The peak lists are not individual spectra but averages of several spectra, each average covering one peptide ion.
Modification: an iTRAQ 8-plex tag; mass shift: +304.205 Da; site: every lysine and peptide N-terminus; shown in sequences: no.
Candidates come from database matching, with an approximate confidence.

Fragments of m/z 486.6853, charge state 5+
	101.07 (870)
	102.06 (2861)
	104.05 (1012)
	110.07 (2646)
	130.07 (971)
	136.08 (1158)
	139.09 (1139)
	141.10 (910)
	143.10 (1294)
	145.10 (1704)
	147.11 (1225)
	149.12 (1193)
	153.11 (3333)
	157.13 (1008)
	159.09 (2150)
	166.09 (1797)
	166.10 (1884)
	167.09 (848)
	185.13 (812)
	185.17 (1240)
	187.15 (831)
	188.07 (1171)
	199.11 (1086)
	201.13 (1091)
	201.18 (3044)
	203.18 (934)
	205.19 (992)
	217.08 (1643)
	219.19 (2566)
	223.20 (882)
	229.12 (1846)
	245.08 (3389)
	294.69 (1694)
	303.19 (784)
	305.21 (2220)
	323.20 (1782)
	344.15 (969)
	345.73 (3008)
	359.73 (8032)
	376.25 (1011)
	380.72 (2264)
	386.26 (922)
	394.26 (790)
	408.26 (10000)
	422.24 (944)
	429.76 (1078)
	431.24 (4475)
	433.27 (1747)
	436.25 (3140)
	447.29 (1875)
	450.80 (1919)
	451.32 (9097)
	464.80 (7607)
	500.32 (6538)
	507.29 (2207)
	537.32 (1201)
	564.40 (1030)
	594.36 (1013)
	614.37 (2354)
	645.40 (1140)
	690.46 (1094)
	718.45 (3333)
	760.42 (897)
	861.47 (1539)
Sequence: RGSLPIALDEVITDGHK
Assignment confidence: 99%
PTMs: only the fixed ones
Calculated monoisotopic mass: 2428.3899 Da
Backbone bonds with an ion: 12 of 16
Protein: Bifunctional aldehyde-alcohol dehydrogenase AdhE (adhE, P0A9Q7)
Position in protein: 464-480
Protein's organism: Escherichia coli
Order taken from the database: R1-S3, L8-D9, V11-I12
Peak assignments: {"102.06": "immonium E", "110.07": "immonium H", "157.13": "internal IA-CO", "185.13": "internal IA", "201.13": "internal SL", "217.08": "internal TD", "229.12": "internal LD", "245.08": "internal DE", "294.69": "y2²⁺", "303.19": "b3²⁺", "305.21": "tag ion", "323.20": "y3²⁺", "344.15": "internal DEV", "359.73": "b4²⁺", "380.72": "y4²⁺", "408.26": "b5²⁺", "422.24": "y5-H2O²⁺", "431.24": "y5²⁺", "451.32": "y1", "464.80": "b6²⁺", "500.32": "b7²⁺", "537.32": "y7²⁺", "614.37": "b9²⁺", "645.40": "y3", "690.46": "a4", "718.45": "b4", "760.42": "y4", "861.47": "y5"}

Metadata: Species: Escherichia coli. The data were collected using HCD fragmentation.